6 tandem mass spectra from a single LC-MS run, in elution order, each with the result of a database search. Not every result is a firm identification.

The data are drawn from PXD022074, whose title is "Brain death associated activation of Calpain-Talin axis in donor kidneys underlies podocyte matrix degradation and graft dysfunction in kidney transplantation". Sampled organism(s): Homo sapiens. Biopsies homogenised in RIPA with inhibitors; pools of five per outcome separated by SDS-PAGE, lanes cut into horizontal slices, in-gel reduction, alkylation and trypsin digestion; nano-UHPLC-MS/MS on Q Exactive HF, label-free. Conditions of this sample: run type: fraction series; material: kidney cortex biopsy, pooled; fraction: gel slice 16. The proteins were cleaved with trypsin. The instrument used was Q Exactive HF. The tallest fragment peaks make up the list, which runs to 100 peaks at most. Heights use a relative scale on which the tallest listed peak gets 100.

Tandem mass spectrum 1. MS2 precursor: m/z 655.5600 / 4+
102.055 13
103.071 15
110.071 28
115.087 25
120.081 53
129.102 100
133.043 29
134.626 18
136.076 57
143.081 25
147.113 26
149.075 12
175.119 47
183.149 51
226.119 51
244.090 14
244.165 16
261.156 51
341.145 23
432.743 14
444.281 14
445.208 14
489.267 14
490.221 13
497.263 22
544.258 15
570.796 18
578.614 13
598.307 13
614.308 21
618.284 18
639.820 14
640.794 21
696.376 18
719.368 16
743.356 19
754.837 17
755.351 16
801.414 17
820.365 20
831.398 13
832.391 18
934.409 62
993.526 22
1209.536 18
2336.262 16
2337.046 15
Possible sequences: {"VKSHIMPAEFSSC[+57.0215]PLNSDEEVNK with an M+1 precursor": "probable"}
Bond coverage: 10 of 22; From protein: Ester hydrolase C11orf54 (C11orf54, Q9H0W9)
Identified fragments:
| m/z | ion |
|---|---|
| 102.06 | immonium E |
| 110.07 | immonium H |
| 120.08 | immonium F |
| 129.10 | y1-H2O |
| 133.04 | immonium C(cam) |
| 147.11 | y1 |
| 261.16 | y2 |
| 432.74 | b8²⁺ |
| 445.21 | internal-PAEF |
| 489.27 | y4 |
| 497.26 | b9²⁺ |
| 570.80 | b10²⁺ |
| 614.31 | b11²⁺ |
| 696.38 | b6 |
| 820.37 | y7 |
| 934.41 | y8 |
| 993.53 | b9 |

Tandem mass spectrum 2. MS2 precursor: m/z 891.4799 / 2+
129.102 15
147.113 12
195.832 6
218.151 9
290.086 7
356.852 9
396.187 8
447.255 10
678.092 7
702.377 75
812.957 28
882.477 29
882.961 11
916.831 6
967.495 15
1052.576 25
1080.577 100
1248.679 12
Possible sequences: {"[+42.0106]-DGRGALQNIIPASTGAAK": "outside chance"}
Identified fragments:
| m/z | ion |
|---|---|
| 129.10 | y1-H2O |
| 147.11 | y1 |
| 218.15 | y2 |
| 447.26 | y5 |
| 702.38 | y8 |
| 812.96 | y17²⁺ |
| 882.48 | prec-H2O²⁺ |
| 882.96 | prec-NH3²⁺ |
| 967.50 | b9 |
| 1080.58 | b10 |
| 1248.68 | b12 |

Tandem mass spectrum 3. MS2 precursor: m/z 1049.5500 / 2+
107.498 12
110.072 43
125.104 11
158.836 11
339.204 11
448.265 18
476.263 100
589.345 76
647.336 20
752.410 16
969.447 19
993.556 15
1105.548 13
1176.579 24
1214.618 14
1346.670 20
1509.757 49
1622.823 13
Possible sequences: {"[+26.0157]-AGIAHLYGIAGSTNVTGDQVK": "outside chance"}
Identified fragments:
| m/z | ion |
|---|---|
| 110.07 | immonium H |
| 339.20 | b4 |
| 448.27 | a5 |
| 476.26 | b5 |
| 589.35 | b6 |
| 647.34 | y6 |
| 752.41 | b7 |
| 993.56 | b10 |
| 1105.55 | y11 |
| 1176.58 | y12 |
| 1346.67 | y14 |
| 1509.76 | y15 |
| 1622.82 | y16 |

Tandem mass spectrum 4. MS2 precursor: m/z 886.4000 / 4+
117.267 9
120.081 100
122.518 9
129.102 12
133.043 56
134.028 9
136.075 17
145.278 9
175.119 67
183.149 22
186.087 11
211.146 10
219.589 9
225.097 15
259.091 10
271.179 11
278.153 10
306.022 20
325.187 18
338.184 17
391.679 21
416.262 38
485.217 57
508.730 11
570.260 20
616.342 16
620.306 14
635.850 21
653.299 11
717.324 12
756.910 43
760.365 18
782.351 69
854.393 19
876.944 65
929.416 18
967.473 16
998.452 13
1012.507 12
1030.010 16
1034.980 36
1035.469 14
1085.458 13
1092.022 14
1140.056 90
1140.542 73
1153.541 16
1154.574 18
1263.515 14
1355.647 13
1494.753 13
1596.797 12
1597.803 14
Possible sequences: {"SHIM[+15.9949]PAEFSSC[+57.0215]PLN[+0.9840]SDEEVNKWLHFYEMK": "uncertain", "SHIM[+15.9949]PAEFSSC[+57.0215]PLNSDEEVNKWLHFYEMK with an M+1 precursor": "outside chance", "SHIM[+15.9949]PAEFSSC[+57.0215]PLNSDEEVN[+0.9840]KWLHFYEMK": "outside chance"}
From protein: Ester hydrolase C11orf54 (C11orf54, Q9H0W9)
Identified fragments, taking the likeliest candidate:
| m/z | ion |
|---|---|
| 120.08 | immonium F |
| 129.10 | y1-H2O |
| 133.04 | immonium C(cam) |
| 136.08 | immonium Y |
| 183.15 | internal-PL-CO |
| 211.15 | internal-PL |
| 225.10 | b2 |
| 259.09 | internal-EE |
| 278.15 | y2 |
| 338.18 | b3 |
| 391.68 | b7²⁺ |
| 485.22 | b4 |
| 508.73 | b9²⁺ |
| 570.26 | y4 |
| 653.30 | b6 |
| 717.32 | y5 |
| 782.35 | b7 |
| 854.39 | y6 |
| 929.42 | b8 |
| 967.47 | y7 |
| 998.45 | b9-H2O |
| 1035.47 | y16²⁺ |
| 1085.46 | b10-H2O |
| 1092.02 | y17²⁺ |
| 1140.54 | y18²⁺ |
| 1153.54 | y8 |
| 1263.52 | b11 |
| 1494.75 | y11 |

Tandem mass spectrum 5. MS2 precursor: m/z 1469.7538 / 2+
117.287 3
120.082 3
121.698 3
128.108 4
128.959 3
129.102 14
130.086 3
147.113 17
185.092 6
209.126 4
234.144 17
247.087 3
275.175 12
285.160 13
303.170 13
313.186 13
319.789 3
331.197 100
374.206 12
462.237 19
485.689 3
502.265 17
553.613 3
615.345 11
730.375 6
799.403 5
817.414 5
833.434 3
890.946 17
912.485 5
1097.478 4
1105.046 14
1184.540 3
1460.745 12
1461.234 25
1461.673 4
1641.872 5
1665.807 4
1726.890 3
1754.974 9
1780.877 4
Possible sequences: {"[+42.0106]-IFAQLDSIIDDRVILSSSTSC[+57.0215]LMPSK": "probable"}
Bond coverage: 15 of 25; From protein: Lambda-crystallin homolog (CRYL1, Q9Y2S2)
Identified fragments:
| m/z | ion |
|---|---|
| 120.08 | immonium F |
| 128.11 | a1 |
| 129.10 | y1-H2O |
| 130.09 | y1-NH3 |
| 147.11 | y1 |
| 185.09 | internal-PS |
| 234.14 | y2 |
| 275.18 | a2 |
| 285.16 | b2-H2O |
| 303.17 | b2 |
| 313.19 | y3-H2O |
| 331.20 | y3 |
| 374.21 | b3 |
| 462.24 | y4 |
| 502.27 | b4 |
| 615.35 | b5 |
| 730.38 | b6 |
| 799.40 | b7-H2O |
| 817.41 | b7 |
| 833.43 | y15²⁺ |
| 890.95 | y16²⁺ |
| 912.49 | b8-H2O |
| 1097.48 | y10 |
| 1105.05 | y20²⁺ |
| 1184.54 | y11 |
| 1460.75 | prec-H2O²⁺ |
| 1461.23 | prec-NH3²⁺ |
| 1641.87 | b14 |
| 1754.97 | b15 |
| 1780.88 | y16 |

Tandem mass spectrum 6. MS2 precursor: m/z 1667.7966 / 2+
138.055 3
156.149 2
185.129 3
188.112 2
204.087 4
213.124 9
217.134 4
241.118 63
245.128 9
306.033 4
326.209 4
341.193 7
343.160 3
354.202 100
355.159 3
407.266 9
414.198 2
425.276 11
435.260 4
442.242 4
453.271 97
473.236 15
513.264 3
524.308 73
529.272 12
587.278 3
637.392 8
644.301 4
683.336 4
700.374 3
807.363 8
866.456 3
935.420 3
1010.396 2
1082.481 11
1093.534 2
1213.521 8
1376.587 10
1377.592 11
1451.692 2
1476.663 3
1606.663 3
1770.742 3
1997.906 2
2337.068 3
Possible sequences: {"[+26.0157]-VDIVAINDPFIDLNYMVYMFQYDSTHGK": "probable"}
Bond coverage: 15 of 27; From protein: Glyceraldehyde-3-phosphate dehydrogenase (GAPDH, P04406)
Identified fragments:
| m/z | ion |
|---|---|
| 185.13 | internal-AI |
| 213.12 | a2 |
| 217.13 | internal-PF-CO |
| 241.12 | b2 |
| 245.13 | internal-PF |
| 326.21 | a3 |
| 341.19 | y3 |
| 343.16 | internal-IND |
| 354.20 | b3 |
| 414.20 | internal-AIND |
| 425.28 | a4 |
| 435.26 | b4-H2O |
| 442.24 | y4 |
| 453.27 | b4 |
| 473.24 | internal-DPFI |
| 524.31 | b5 |
| 529.27 | y5 |
| 637.39 | b6 |
| 644.30 | y6 |
| 807.36 | y7 |
| 866.46 | b8 |
| 935.42 | y8 |
| 1082.48 | y9 |
| 1213.52 | y10 |
| 1376.59 | y11 |
| 1377.59 | y11 iso1 |